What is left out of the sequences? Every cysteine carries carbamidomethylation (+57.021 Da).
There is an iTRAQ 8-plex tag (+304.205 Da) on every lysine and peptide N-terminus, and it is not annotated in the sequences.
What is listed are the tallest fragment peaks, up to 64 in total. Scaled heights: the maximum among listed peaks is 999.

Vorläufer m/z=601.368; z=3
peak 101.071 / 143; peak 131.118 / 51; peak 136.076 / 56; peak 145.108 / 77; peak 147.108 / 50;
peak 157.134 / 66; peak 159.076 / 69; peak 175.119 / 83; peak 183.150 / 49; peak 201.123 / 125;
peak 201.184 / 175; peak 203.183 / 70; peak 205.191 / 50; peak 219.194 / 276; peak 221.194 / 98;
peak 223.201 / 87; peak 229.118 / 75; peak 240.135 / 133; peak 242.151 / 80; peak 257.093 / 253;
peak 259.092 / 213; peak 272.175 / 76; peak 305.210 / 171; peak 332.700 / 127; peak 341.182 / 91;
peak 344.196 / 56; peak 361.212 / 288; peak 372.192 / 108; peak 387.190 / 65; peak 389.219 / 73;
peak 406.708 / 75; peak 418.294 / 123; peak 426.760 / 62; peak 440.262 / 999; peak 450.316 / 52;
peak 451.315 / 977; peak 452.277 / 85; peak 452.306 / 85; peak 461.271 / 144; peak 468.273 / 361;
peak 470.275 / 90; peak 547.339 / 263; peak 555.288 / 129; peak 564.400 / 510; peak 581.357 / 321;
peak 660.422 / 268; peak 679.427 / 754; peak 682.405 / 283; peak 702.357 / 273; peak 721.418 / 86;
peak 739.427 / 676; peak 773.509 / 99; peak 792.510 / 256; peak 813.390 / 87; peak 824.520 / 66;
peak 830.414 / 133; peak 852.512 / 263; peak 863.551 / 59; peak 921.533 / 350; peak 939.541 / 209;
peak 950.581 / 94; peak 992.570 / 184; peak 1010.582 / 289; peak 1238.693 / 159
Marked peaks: 451.315 is y1 +K; 564.400 is y2 +I; 679.427 is y3 +D; 792.510 is y4 +I; 863.551 is y5 +A; 950.581 is y6 +S; 468.273 is b1 +Y; 581.357 is b2 +L; 682.405 is b3 +T; 739.427 is b4 +G; 852.512 is b5 +L; 939.541 is b6 +S; 1010.582 is b7 +A; 1238.693 is b9 +ID; 721.418 is b4-H2O; 921.533 is b6-H2O; 992.570 is b7-H2O; 824.520 is a5; 159.076 is TG internal; 201.123 is LS internal; 229.118 is ID internal; 136.076 is immonium Y; 305.210 is tag ion
Proposed sequence: YLTGLSAIDIK
Estimated confidence: 99%
Molecular formula: C69[13C]14H140N18[15N]2O23; Theoretical neutral mass: 1801.0811 Da; Intensity explained: 52%; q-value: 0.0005; Organism: Phaeodactylum tricornutum; Order not shown by the fragments: none

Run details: The biological material was derived from Phaeodactylum tricornutum. The sample: material: cells. Protease used: trypsin. Spectra from LTQ Orbitrap Velos.